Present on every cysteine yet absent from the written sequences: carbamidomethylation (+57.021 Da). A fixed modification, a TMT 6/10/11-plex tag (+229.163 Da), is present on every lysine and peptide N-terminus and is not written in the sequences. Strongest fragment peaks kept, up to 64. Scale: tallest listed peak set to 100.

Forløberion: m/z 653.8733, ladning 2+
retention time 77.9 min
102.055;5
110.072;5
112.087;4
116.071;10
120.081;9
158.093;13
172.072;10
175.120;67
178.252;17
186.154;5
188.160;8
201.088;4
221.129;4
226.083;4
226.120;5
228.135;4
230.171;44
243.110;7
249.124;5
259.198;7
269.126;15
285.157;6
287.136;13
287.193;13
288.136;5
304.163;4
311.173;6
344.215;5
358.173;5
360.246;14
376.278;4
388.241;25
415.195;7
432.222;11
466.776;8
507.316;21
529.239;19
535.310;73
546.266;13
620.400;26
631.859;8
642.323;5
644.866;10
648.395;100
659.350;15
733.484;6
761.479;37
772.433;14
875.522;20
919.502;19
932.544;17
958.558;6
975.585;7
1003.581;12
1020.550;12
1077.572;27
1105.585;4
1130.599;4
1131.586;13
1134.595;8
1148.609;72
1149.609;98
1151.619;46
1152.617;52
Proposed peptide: GTFIINGAER
Certainty: very strong, 99%
Modifications: only the fixed ones
Theoretical neutral mass: 1305.7244 Da
Bond coverage: 9 of 9
Protein's organism: Desulfitobacterium hafniense
Observed mass: 1305.732 Da
Labelled peaks:
102.055;5 = Imm-E
110.072;5 = none
112.087;4 = Imm-R-17
116.071;10 = none
120.081;9 = Imm-F
158.093;13 = y1-17
172.072;10 = internal NG
175.120;67 = y1
178.252;17 = none
186.154;5 = none
188.160;8 = none
201.088;4 = internal AE
221.129;4 = internal TF-28
226.083;4 = none
226.120;5 = none
228.135;4 = internal IN
230.171;44 = cleaved tag
243.110;7 = internal NGA
249.124;5 = internal TF
259.198;7 = a1
269.126;15 = none
285.157;6 = internal ING
287.136;13 = y2-17
287.193;13 = b1
288.136;5 = none
304.163;4 = y2
311.173;6 = none
344.215;5 = none
358.173;5 = y3-17
360.246;14 = a2
376.278;4 = none
388.241;25 = b2
415.195;7 = y4-17
432.222;11 = y4
466.776;8 = none
507.316;21 = a3
529.239;19 = y5-17
535.310;73 = b3
546.266;13 = y5
620.400;26 = a4
631.859;8 = none
642.323;5 = y6-17
644.866;10 = precursor-18^2+
648.395;100 = b4
659.350;15 = y6
733.484;6 = a5
761.479;37 = b5
772.433;14 = y7
875.522;20 = b6
919.502;19 = y8
932.544;17 = b7
958.558;6 = none
975.585;7 = a8
1003.581;12 = b8
1020.550;12 = y9
1077.572;27 = none
1105.585;4 = none
1130.599;4 = none
1131.586;13 = none
1134.595;8 = none
1148.609;72 = none
1149.609;98 = none
1151.619;46 = none
1152.617;52 = none

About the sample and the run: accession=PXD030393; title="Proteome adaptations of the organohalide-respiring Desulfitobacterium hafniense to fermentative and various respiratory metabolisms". In terms of species, the sample is from Desulfitobacterium hafniense DCB-2. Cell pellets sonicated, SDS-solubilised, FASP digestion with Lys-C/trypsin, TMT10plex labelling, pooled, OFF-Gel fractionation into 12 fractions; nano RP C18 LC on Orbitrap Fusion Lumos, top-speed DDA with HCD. Sample details: strain: DCB-2; material: cells; extract: OFF-Gel peptide fraction; fraction: 05. The proteins had been digested by trypsin. The instrument was Orbitrap Fusion Lumos, and the fragmentation method was HCD.